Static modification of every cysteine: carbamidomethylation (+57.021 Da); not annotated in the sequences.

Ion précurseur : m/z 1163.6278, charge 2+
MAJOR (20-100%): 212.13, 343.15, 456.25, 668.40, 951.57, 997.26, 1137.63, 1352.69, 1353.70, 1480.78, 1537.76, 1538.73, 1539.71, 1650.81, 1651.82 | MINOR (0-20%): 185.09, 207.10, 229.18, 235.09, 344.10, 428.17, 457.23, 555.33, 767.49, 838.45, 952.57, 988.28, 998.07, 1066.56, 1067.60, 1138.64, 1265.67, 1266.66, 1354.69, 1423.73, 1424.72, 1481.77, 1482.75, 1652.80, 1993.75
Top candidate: SFVPNMIGGASQADLAVLVISAR(+10) - 99%
Matched intensity: 80%; Bond coverage: 18 of 22
Fragment matches: 185.09 y1, 343.15 y3, 456.25 y4, 555.33 y5, 668.40 y6, 767.49 y7, 838.45 y8, 951.57 y9, 1066.56 y10, 1137.63 y11, 1265.67 y12, 1352.69 y13, 1423.73 y14, 1480.78 y15, 1537.76 y16, 1650.81 y17, 997.26 y20++, 235.09 b2, 207.10 a2, 457.23 y4 isotope, 952.57 y9 isotope, 1067.60 y10 isotope, 1138.64 y11 isotope, 1266.66 y12 isotope, 1353.70 y13 isotope, 1424.72 y14 isotope, 1481.77 y15 isotope, 1538.73 y16 isotope, 1651.82 y17 isotope

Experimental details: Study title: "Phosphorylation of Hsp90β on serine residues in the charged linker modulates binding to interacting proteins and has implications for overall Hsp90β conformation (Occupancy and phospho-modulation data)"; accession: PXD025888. The sample is from Homo sapiens. Mass spectrometer: Orbitrap Fusion. MS2 resolution: low (0.5 m/z tolerance).